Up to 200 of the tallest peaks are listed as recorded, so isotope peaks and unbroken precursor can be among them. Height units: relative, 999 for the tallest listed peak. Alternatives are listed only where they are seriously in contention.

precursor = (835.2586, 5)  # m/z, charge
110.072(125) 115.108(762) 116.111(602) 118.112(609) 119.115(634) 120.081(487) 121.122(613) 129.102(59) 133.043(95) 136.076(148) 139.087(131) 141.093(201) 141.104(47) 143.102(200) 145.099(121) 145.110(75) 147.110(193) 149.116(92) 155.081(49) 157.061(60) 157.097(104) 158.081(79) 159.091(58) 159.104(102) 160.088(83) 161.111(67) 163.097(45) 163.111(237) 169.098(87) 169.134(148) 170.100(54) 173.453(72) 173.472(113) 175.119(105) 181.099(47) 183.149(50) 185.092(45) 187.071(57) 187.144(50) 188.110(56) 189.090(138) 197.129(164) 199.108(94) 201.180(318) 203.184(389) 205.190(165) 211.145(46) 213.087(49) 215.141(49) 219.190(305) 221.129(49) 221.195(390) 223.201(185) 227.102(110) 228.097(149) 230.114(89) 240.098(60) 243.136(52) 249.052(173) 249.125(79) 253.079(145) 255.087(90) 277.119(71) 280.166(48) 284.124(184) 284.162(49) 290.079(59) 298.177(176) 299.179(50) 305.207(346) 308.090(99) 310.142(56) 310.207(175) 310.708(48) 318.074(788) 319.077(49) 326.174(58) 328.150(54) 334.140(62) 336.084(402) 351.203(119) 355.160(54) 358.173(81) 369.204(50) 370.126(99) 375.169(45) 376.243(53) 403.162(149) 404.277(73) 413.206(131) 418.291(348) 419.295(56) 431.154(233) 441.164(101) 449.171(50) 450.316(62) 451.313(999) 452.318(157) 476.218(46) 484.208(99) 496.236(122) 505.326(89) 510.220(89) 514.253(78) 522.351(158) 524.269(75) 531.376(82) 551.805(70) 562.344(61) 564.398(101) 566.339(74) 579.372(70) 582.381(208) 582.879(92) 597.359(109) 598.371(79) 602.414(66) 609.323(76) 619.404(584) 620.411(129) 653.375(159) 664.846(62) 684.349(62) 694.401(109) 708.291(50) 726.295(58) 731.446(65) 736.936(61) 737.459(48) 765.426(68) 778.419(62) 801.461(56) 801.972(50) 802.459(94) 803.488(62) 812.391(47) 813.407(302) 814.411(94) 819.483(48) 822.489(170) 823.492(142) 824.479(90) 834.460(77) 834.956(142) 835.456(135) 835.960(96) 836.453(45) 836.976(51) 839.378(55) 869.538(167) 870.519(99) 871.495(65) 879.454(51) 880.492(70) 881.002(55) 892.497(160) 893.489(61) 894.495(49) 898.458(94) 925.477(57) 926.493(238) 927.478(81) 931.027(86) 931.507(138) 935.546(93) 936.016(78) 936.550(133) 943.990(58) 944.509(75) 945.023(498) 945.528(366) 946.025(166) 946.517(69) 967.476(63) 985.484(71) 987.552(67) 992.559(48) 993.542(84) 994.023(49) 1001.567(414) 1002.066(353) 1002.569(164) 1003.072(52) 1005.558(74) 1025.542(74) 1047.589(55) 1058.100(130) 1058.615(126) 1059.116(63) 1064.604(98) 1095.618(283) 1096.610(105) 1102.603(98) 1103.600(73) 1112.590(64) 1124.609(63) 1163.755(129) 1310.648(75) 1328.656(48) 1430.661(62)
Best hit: [iTRAQ8plex]-LLAEK[iTRAQ8plex]PPDEASELIFEGVPVTPEPADAEPAK[iTRAQ8plex]
Confidence: 0.90
Chemical formula: C168[13C]21H303N42[15N]3O59
Calculated monoisotopic mass: 4171.2708 Da
Backbone bonds with an ion: 19 of 30
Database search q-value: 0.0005
Neutral mass: 4171.257 Da
Fragment ions: 451.313 y1, 115.108 tag reporter, 119.115 tag reporter, 121.122 tag reporter, 118.112 tag reporter, 116.111 tag reporter, 619.404 y3, 945.023 b12++, 1001.567 b13++, 945.528 b12++ 13C, 1002.066 b13++ 13C, 418.291 b1, 582.381 b5++, 284.124 PAD internal, 298.177 PVT internal, 310.207 y3++, 946.025 b12++ 13C2, 1002.569 b13++ 13C2, 522.351 y2, 452.318 y1 13C, 1058.100 b14++, 1163.755 b5, 620.411 y3 13C, 1102.603 y8, 802.459 y5-NH3, 582.879 b5++ 13C, 510.220 PPDEA internal, 505.326 y2-NH3, 531.376 b2, 936.016 b12-H2O++, 524.269 PVTPE internal, 1005.558 y7, 1103.600 y8 13C, 880.492 b11++, 551.805 y8++, 987.552 y7-H2O, 602.414 b3, 731.446 b4, 871.495 b11-H2O++, 664.846 y10++, 334.140 FEG internal, 736.936 b8++, 419.295 b1 13C, 801.461 b9++, 328.150 TPE internal, 355.160 PADA internal, 1003.072 b13++ 13C3, 836.976 b10++, 299.179 PVT internal 13C, 280.166 PVT-H2O internal, 819.483 y5, 310.708 y3++ 13C, 992.559 b13-H2O++

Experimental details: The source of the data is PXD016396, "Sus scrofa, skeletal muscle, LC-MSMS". Source species: Sus scrofa domesticus. Conditions of this sample: run type: fraction series; strain: Duroc x Landrace x Large White crossbred; material: longissimus dorsi skeletal muscle; multiplexed diets: control (1.31% lysine), lysine deficiency (0.83% lysine), lysine rescue, pooled reference; fraction: 10. The protease here was trypsin. Note that the data were acquired on Orbitrap Fusion with HCD fragmentation.